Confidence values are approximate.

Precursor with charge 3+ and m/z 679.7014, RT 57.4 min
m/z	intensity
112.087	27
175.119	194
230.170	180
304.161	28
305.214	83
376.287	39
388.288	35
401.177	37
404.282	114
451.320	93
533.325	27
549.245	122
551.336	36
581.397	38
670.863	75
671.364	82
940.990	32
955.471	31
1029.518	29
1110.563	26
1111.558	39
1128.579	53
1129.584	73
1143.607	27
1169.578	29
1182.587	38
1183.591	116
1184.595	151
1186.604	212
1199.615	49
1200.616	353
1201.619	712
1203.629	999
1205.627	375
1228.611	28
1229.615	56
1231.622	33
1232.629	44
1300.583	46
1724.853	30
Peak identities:
y1: 451.320
y8: 1300.583
cleaved tag: 305.214
Top hit: (tmtpro)-K(tmtpro)PEEC(cam)SC(cam)SK(tmtpro)
Reliability: high
Modified residues: a TMTpro tag on the N-terminus, a TMTpro tag on K1, carbamidomethylation on C5, carbamidomethylation on C7 and a TMTpro tag on K9; Chemical formula: C67[13C]21H148N16[15N]6O27S2; Error: -1.4 ppm; Matched intensity: 5%; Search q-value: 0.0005

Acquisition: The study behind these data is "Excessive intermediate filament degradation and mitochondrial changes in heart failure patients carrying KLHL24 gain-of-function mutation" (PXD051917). Organism(s): Homo sapiens. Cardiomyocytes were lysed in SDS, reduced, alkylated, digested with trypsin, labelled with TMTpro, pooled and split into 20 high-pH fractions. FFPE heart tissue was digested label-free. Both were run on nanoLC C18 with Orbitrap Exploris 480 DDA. The digest was prepared with trypsin. Acquired on Orbitrap Exploris 480 with HCD.